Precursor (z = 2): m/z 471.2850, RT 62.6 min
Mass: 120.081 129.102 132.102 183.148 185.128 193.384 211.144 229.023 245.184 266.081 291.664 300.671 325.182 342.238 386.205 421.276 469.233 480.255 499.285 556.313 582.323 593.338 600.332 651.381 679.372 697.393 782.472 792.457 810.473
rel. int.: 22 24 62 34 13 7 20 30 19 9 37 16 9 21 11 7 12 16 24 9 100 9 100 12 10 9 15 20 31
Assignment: KEQLTPLI
Reliability: 99%
Chemical formula: C43H76N10O13; Calculated monoisotopic mass: 940.5593 Da; Precursor error: -4.1 ppm; Bond coverage: 5 of 7; Stretches of unproven order: K1-Q3
Peaks accounted for: y1 132.10; y2 245.18; y3 342.24; b3 386.21; b4 499.29; b5 600.33; b5 2+ 300.67; b6 697.39; b7 810.47; b5-H2O 582.32; b5-H2O 2+ 291.66; b6-H2O 679.37; b7-H2O 792.46; a7 782.47; int(PL-CO) 183.15; int(PL) 211.14

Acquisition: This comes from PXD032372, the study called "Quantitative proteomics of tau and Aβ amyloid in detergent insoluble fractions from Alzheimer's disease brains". Sample origin: Homo sapiens. The sample: material: frontal cortex; clinical group: Alzheimer's disease. Proteolytic enzyme: Lys-N. Precursors were fragmented using HCD; instrument: Orbitrap Eclipse.